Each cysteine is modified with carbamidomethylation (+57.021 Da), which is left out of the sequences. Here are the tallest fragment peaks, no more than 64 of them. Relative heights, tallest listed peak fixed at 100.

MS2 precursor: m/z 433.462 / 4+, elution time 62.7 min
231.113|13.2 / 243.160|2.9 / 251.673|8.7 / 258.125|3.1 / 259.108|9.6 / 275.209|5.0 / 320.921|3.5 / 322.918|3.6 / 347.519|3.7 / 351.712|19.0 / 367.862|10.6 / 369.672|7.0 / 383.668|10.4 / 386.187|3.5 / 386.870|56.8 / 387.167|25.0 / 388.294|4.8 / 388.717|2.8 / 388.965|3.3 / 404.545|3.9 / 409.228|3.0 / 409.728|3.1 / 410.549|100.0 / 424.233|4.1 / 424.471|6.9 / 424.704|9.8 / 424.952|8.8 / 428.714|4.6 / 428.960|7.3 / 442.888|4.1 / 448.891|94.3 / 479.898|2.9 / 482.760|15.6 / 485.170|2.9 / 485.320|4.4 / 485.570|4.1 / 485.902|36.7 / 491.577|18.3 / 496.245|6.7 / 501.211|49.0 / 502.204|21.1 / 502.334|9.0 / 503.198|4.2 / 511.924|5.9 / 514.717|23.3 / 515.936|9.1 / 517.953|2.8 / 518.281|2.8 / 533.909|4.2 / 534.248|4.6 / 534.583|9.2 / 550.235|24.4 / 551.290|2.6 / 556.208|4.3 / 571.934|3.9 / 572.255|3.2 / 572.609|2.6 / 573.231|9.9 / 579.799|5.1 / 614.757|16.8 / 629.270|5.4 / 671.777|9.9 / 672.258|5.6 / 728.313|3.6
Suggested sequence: [-17.0265]-QFQDAGHFDAENIKK
Certainty: 99%
Mods: cyclisation to pyroglutamate on the N-terminus
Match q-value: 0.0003
Source protein: Spectrin alpha chain, non-erythrocytic 1 (Sptan1, P16546)
Precursor neutral mass: 1729.819 Da
Residues the ladder does not order: Q1-F2, A10-E11
Interpreted peaks:
231.113|13.2 (a2) / 243.160|2.9 (y4-NH3++) / 251.673|8.7 (y4++) / 258.125|3.1 (none) / 259.108|9.6 (b2) / 275.209|5.0 (y2) / 320.921|3.5 (none) / 322.918|3.6 (none) / 347.519|3.7 (none) / 351.712|19.0 (y6++) / 367.862|10.6 (y9+++) / 369.672|7.0 (none) / 383.668|10.4 (none) / 386.187|3.5 (none) / 386.870|56.8 (y10+++) / 387.167|25.0 (b3) / 388.294|4.8 (y3) / 388.717|2.8 (none) / 388.965|3.3 (none) / 404.545|3.9 (none) / 409.228|3.0 (y7++) / 409.728|3.1 (y7++ M+1) / 410.549|100.0 (y11+++) / 424.233|4.1 (none) / 424.471|6.9 (none) / 424.704|9.8 (none) / 424.952|8.8 (none) / 428.714|4.6 (none) / 428.960|7.3 (p-H2O++++) / 442.888|4.1 (none) / 448.891|94.3 (y12+++) / 479.898|2.9 (none) / 482.760|15.6 (y8++) / 485.170|2.9 (b4-NH3) / 485.320|4.4 (none) / 485.570|4.1 (none) / 485.902|36.7 (none) / 491.577|18.3 (y13+++) / 496.245|6.7 (none) / 501.211|49.0 (none) / 502.204|21.1 (none) / 502.334|9.0 (y4) / 503.198|4.2 (none) / 511.924|5.9 (none) / 514.717|23.3 (none) / 515.936|9.1 (none) / 517.953|2.8 (none) / 518.281|2.8 (none) / 533.909|4.2 (none) / 534.248|4.6 (none) / 534.583|9.2 (none) / 550.235|24.4 (none) / 551.290|2.6 (y9++) / 556.208|4.3 (b5-NH3) / 571.934|3.9 (none) / 572.255|3.2 (none) / 572.609|2.6 (none) / 573.231|9.9 (b5) / 579.799|5.1 (y10++) / 614.757|16.8 (none) / 629.270|5.4 (none) / 671.777|9.9 (none) / 672.258|5.6 (none) / 728.313|3.6 (none)

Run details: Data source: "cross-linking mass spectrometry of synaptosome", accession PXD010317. Taxon: Mus musculus. Cross-linking mass spectrometry with the MS-cleavable cross-linker DSSO was used to map protein-protein interactions and complex architecture in synaptosome and microsome fractions from mouse hippocampus and cerebellum. Each preparation was fractionated by strong cation exchange and the later, higher-charged fractions were analysed by LC-MS. Sample conditions: run type: fraction series; strain: C57BL/6; material: cerebellum; extract: synaptosome fraction; treatment: DSSO cross-linking; fraction: SCX fraction 19. Protein digestion was performed with trypsin. Fragment spectra were generated by CID and measured on LTQ Orbitrap Elite.